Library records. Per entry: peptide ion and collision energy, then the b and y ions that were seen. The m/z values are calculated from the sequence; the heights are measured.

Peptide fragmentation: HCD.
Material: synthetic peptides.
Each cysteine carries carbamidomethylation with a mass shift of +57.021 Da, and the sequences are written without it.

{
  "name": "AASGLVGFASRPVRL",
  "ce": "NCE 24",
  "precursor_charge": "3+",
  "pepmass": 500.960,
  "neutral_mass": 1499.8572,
  "mz_array": [143.081, 230.114, 287.135, 400.219, 473.285, 499.287, 501.796, 551.330, 607.872, 636.383, 679.899, 685.389, 703.377, 715.417],
  "intensity_array": [17, 4, 1, 4, 2, 2, 36, 44, 11, 25, 100, 1, 1, 7],
  "assignment": ["b2", "b3", "b4", "b5", "y8(2+)", "b6", "y9(2+)", "y10(2+)", "y11(2+)", "y12(2+)", "y13(2+)", "b14(2+)", "b8", "y14(2+)"]
}

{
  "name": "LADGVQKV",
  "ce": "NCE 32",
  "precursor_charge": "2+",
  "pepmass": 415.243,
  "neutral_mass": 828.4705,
  "mz_array": [118.086, 185.128, 246.181, 300.155, 357.177, 374.240, 456.245, 473.308, 530.330, 584.304, 645.357, 712.399, 716.394],
  "intensity_array": [12, 84, 100, 12, 3, 43, 4, 8, 57, 1, 96, 1, 93],
  "assignment": ["y1", "b2", "y2", "b3", "b4", "y3", "b5", "y4", "y5", "b6", "y6", "b7", "y7"]
}

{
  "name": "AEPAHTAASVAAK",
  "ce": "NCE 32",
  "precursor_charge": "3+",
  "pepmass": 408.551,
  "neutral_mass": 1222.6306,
  "mz_array": [147.113, 201.087, 218.150, 289.187, 388.255, 428.238, 463.756, 475.287, 512.283, 546.325, 617.362, 718.409, 855.468, 926.505],
  "intensity_array": [70, 85, 56, 80, 14, 85, 15, 30, 43, 33, 42, 100, 27, 10],
  "assignment": ["y1", "b2", "y2", "y3", "y4", "y9(2+)", "y10(2+)", "y5", "y11(2+)", "y6", "y7", "y8", "y9", "y10"]
}

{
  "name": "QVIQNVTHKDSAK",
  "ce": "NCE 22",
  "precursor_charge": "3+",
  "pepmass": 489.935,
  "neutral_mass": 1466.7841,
  "mz_array": [147.113, 228.134, 305.182, 341.218, 343.185, 393.709, 443.243, 500.265, 548.304, 564.294, 582.312, 620.836, 661.347, 670.370, 685.363, 786.410],
  "intensity_array": [3, 14, 6, 5, 3, 8, 7, 34, 1, 61, 1, 100, 3, 13, 4, 4],
  "assignment": ["y1", "b2", "y3", "b3", "y6(2+)", "y7(2+)", "y8(2+)", "y9(2+)", "y5", "y10(2+)", "b10(2+)", "y11(2+)", "b12(2+)", "y12(2+)", "y6", "y7"]
}

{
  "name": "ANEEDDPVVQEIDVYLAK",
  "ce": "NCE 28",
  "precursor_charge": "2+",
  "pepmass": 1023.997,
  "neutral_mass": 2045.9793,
  "mz_array": [147.113, 186.087, 218.150, 315.130, 331.234, 444.173, 494.297, 559.199, 593.366, 674.226, 687.387, 708.393, 744.901, 771.279, 821.477, 870.348, 931.457, 950.519, 969.416, 1078.578, 1097.475, 1177.646, 1226.517, 1276.715, 1339.601, 1373.767, 1454.628, 1488.794, 1553.697, 1603.821, 1716.760, 1732.864],
  "intensity_array": [6, 17, 13, 22, 16, 11, 30, 11, 11, 31, 23, 21, 2, 2, 14, 20, 3, 31, 20, 68, 6, 54, 4, 11, 4, 100, 3, 18, 4, 20, 1, 8],
  "assignment": ["y1", "b2", "y2", "b3", "y3", "b4", "y4", "b5", "y5", "b6", "y12(2+)", "y6", "y13(2+)", "b7", "y7", "b8", "y16(2+)", "y8", "b9", "y9", "b10", "y10", "b11", "y11", "b12", "y12", "b13", "y13", "b14", "y14", "b15", "y15"]
}

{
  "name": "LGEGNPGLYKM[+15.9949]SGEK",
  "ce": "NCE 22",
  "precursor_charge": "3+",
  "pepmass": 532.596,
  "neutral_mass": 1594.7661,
  "mz_array": [171.113, 300.155, 563.284, 620.306, 648.816, 713.338, 741.848],
  "intensity_array": [16, 4, 9, 2, 26, 45, 100],
  "assignment": ["b2", "b3", "y10(2+)", "y11(2+)", "y12(2+)", "y13(2+)", "y14(2+)"]
}

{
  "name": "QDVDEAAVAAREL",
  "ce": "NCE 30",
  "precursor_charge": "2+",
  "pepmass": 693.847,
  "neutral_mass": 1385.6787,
  "mz_array": [244.093, 343.161, 417.246, 458.188, 488.283, 559.320, 587.231, 628.299, 658.268, 658.388, 729.305, 729.425, 800.462, 828.373, 899.411, 929.505, 1044.532, 1126.549, 1143.600, 1258.627],
  "intensity_array": [100, 18, 17, 20, 35, 93, 11, 1, 14, 64, 12, 83, 68, 4, 1, 36, 76, 2, 7, 2],
  "assignment": ["b2", "b3", "y3", "b4", "y4", "y5", "b5", "b12(2+)", "b6", "y6", "b7", "y7", "y8", "b8", "b9", "y9", "y10", "b11", "y11", "y12"]
}

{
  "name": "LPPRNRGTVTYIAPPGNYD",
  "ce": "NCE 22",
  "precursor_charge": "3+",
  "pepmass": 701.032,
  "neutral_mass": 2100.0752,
  "mz_array": [297.108, 565.225, 628.349, 662.278, 684.891, 720.410, 733.315, 768.936, 845.973, 902.995],
  "intensity_array": [12, 3, 2, 24, 13, 100, 3, 9, 8, 48],
  "assignment": ["y2", "y5", "b11(2+)", "y6", "b12(2+)", "b13(2+)", "y7", "b14(2+)", "b16(2+)", "b17(2+)"]
}

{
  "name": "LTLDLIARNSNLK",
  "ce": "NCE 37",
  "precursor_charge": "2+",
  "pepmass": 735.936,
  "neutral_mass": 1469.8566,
  "mz_array": [147.113, 215.139, 260.197, 328.223, 374.240, 401.730, 443.250, 458.272, 461.272, 505.803, 514.814, 549.319, 556.334, 572.328, 575.315, 606.341, 628.870, 669.418, 679.394, 731.416, 802.453, 896.556, 915.537, 1010.599, 1028.621, 1097.631, 1143.648, 1211.674, 1256.732, 1324.758, 1357.780],
  "intensity_array": [54, 100, 26, 4, 8, 1, 61, 5, 8, 2, 24, 2, 14, 11, 10, 2, 21, 2, 18, 19, 75, 7, 72, 8, 60, 7, 75, 44, 48, 6, 13],
  "assignment": ["y1", "b2", "y2", "b3", "y3", "y7(2+)", "b4", "y8(2+)", "y4", "b9(2+)", "y9(2+)", "b10(2+)", "b5", "y10(2+)", "y5", "b11(2+)", "y11(2+)", "b6", "y12(2+)", "y6", "y7", "b8", "y8", "b9", "y9", "b10", "y10", "b11", "y11", "b12", "y12"]
}

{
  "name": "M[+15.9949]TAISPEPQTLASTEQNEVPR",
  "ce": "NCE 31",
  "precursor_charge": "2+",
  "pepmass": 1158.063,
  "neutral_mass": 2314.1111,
  "mz_array": [175.119, 249.090, 272.172, 320.127, 371.240, 433.212, 500.283, 520.244, 614.326, 742.384, 746.339, 785.397, 871.427, 898.445, 941.961, 972.474, 1059.506, 1130.544, 1243.628, 1344.675, 1569.787, 1698.829, 1795.882, 1882.914, 1995.998],
  "intensity_array": [3, 100, 38, 60, 10, 25, 4, 20, 5, 16, 5, 44, 5, 23, 14, 12, 42, 46, 22, 26, 96, 4, 78, 35, 4],
  "assignment": ["y1", "b2", "y2", "b3", "y3", "b4", "y4", "b5", "y5", "y6", "b7", "y14(2+)", "y7", "y16(2+)", "y17(2+)", "y8", "y9", "y10", "y11", "y12", "y14", "y15", "y16", "y17", "y18"]
}

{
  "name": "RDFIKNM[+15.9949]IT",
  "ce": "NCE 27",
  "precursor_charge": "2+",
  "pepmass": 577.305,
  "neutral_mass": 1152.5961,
  "mz_array": [461.234, 517.776, 532.288, 660.383, 774.426],
  "intensity_array": [60, 100, 60, 40, 20],
  "assignment": ["b7(2+)", "b8(2+)", "b4", "b5", "b6"]
}

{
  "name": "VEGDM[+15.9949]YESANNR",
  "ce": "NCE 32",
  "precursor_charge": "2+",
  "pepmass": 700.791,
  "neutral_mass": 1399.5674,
  "mz_array": [175.119, 229.118, 286.140, 289.162, 401.167, 403.205, 474.242, 500.711, 548.202, 561.274, 690.317, 840.308, 853.380, 1000.415, 1115.442, 1172.464, 1301.506],
  "intensity_array": [9, 48, 7, 8, 12, 20, 27, 11, 10, 100, 78, 3, 71, 19, 7, 46, 7],
  "assignment": ["y1", "b2", "b3", "y2", "b4", "y3", "y4", "y8(2+)", "b5", "y5", "y6", "b7", "y7", "y8", "y9", "y10", "y11"]
}

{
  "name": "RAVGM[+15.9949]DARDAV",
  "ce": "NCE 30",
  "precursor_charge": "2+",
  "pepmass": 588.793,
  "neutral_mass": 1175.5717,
  "mz_array": [118.086, 189.123, 228.146, 327.214, 359.171, 437.222, 460.251, 494.735, 530.254, 531.289, 646.298, 717.335, 850.372, 1020.478],
  "intensity_array": [1, 1, 2, 2, 1, 5, 1, 28, 4, 100, 60, 3, 1, 3],
  "assignment": ["y1", "y2", "b2", "b3", "b7(2+)", "b8(2+)", "y4", "b9(2+)", "b10(2+)", "y5", "b6", "b7", "y8", "y10"]
}